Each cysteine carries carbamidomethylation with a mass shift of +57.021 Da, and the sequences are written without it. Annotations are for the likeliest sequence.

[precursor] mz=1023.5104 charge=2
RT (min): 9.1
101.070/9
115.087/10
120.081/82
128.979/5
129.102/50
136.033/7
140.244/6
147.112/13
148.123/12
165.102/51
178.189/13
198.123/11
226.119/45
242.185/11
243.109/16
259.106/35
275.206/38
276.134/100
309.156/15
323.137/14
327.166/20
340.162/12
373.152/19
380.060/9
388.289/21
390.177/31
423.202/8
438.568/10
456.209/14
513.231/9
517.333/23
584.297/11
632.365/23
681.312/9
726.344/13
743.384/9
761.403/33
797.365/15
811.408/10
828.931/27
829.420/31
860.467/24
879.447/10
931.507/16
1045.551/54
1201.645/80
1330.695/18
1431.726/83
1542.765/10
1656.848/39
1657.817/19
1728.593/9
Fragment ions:
mz,ion
147.112,y_1+ +K
275.206,y_2+ +K
388.289,y_3+ +I
517.333,y_4+ +E
632.365,y_5+ +D
761.403,y_6+ +E
860.467,y_7+ +V
931.507,y_8+ +A
1045.551,y_9+ +N
1201.645,y_11+ +GV
1330.695,y_12+ +E
1431.726,y_13+ +T
1656.848,y_15+ +PQ
828.931,y_15++
276.134,b_2+ +FQ
390.177,b_3+ +N
129.102,y_1-H2O+
743.384,y_6-H2O+
1542.765,y_14-NH3+
259.106,b_2-NH3+
373.152,b_3-NH3+
198.123,int PQ-CO
226.119,int PQ
242.185,int IK
243.109,int QN
309.156,int PQT-H2O
327.166,int PQT
340.162,int QNP
456.209,int PQTE
513.231,int PQTEG
101.070,imm. Q
120.081,imm. F
Candidates, best first: {"FQNPQTEGVNAVEDEIKK": "confident"}
Modified residues: none
Chemical formula: C88H140N24O32
Calculated monoisotopic mass: 2045.0065 Da
Explained intensity: 78%
Bond coverage: 14 of 17
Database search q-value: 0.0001
Observed mass: 2045.006 Da
Residues the ladder does not order: F1-Q2, P4-Q5, G8-V9

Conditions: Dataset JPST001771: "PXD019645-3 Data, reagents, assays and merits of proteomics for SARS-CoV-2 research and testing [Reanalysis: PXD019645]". Conditions of this sample: material: cells. The enzyme used for digestion was trypsin. Run on Orbitrap Fusion Lumos.